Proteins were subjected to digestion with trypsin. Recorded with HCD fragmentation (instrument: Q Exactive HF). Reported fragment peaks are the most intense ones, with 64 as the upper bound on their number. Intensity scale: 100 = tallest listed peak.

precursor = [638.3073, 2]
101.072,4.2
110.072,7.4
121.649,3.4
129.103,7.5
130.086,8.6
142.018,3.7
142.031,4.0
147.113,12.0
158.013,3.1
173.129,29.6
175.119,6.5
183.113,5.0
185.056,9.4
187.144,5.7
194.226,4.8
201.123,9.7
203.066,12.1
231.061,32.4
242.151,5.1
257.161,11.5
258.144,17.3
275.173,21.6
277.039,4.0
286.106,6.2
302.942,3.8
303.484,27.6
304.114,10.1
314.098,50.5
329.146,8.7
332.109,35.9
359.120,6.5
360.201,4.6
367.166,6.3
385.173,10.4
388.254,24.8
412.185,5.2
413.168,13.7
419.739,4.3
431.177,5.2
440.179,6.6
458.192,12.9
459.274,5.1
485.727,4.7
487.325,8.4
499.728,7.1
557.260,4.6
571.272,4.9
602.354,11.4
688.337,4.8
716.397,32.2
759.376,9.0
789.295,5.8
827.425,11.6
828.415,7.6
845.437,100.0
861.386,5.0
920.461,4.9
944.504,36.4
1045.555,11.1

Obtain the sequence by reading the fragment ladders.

Since the precursor at m/z 638.3073 has charge 2+, its neutral mass is 1274.600 Da.

y series, read from the C-terminus, starting from water plus a proton (19.018):
y1 147.113: +128.095 = K
y2 275.173: +128.060 = Q
y3 388.254: +113.081 = L/I
y4 487.325: +99.071 = V
y5 602.354: +115.029 = D
y6 716.397: +114.043 = N
y7 845.437: +129.040 = E
y8 944.504: +99.067 = V
y9 1045.555: +101.051 = T
Subtracting the last y ion from MH+: 230.05 = maybe D + D

b series from the N-terminal end, starting value H+ (1.007):
b2 231.061: +230.054 = maybe D + D
b3 332.109: +101.048 = T
b4 431.177: +99.068 = V
b ion 789.295: +358.118 = an unassigned stretch

The steps fix [gap 230.054]TVENDVLQK, where a mass stands for residues that they leave open. Leu and Ile weigh the same, so both are written L.

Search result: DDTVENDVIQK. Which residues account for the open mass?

230.054 = DD (calculated 230.054)
Total: 1274.599 Da calculated, 1274.600 Da from the precursor.

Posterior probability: 0.99
Marked peaks:
- 147.113: y1
- 275.173: y2
- 388.254: y3
- 487.325: y4
- 602.354: y5
- 716.397: y6
- 845.437: y7
- 944.504: y8
- 1045.555: y9
- 231.061: b2
- 332.109: b3
- 431.177: b4
- 789.295: b7
- 129.103: y1-H2O
- 130.086: y1-NH3
- 257.161: y2-H2O
- 258.144: y2-NH3
- 827.425: y7-H2O
- 828.415: y7-NH3
- 314.098: b3-H2O
- 413.168: b4-H2O
- 203.066: a2
- 304.114: a3
- 173.129: internal TV-CO
- 183.113: internal TV-H2O
- 201.123: internal TV
- 242.151: internal IQ
- 329.146: internal NDV
- 359.120: internal END
- 458.192: internal VEND
- 101.072: Imm-Q